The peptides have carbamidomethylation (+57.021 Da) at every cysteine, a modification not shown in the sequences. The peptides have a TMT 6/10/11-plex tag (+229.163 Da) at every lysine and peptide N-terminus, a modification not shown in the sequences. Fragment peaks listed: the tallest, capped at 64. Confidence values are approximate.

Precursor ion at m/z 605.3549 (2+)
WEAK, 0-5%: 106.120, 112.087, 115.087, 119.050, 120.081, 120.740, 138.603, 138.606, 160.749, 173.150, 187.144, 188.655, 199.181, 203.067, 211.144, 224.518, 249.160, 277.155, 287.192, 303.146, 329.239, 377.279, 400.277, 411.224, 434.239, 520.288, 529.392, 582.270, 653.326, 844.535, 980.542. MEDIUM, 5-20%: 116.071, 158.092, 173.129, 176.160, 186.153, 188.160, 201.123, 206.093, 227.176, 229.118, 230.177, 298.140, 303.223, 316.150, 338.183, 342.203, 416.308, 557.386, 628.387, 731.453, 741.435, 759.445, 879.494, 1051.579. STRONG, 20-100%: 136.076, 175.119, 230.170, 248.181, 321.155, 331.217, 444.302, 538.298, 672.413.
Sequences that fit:
1. TLLDSLYR: almost certain, 99%
Mods: only the fixed ones; Backbone bonds with an ion: 7 of 7; From protein: Protein piwi (piwi, Q9VKM1); Organism: Drosophila melanogaster; Residues whose order the peaks leave open: none
Marked peaks: imm R-17 = 112.087; imm Y = 136.076; y1-17 = 158.092; SL-28 internal = 173.129; y1 = 175.119; LL-28 internal = 199.181; SL internal = 201.123; DS internal = 203.067; LL internal = 227.176; LD internal = 229.118; intact tag = 230.170; LY-28 internal = 249.160; LY internal = 277.155; LDS-18 internal = 298.140; a1 = 303.223; LDS internal = 316.150; y2-17 = 321.155; b1 = 331.217; y2 = 338.183; LLD internal = 342.203; a2 = 416.308; y3-17 = 434.239; b2 = 444.302; y4-18 = 520.288; a3 = 529.392; y4 = 538.298; b3 = 557.386; y5 = 653.326; b4 = 672.413; a5 = 731.453; b5-18 = 741.435; b5 = 759.445; y7 = 879.494

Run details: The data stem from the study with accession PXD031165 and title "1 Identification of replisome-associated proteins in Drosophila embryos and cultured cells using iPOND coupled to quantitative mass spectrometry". Species of origin: Drosophila melanogaster. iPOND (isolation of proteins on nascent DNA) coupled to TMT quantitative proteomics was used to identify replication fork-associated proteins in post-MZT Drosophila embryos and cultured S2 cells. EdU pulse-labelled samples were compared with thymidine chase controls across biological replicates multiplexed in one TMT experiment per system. Digested with trypsin. Precursors were fragmented using HCD.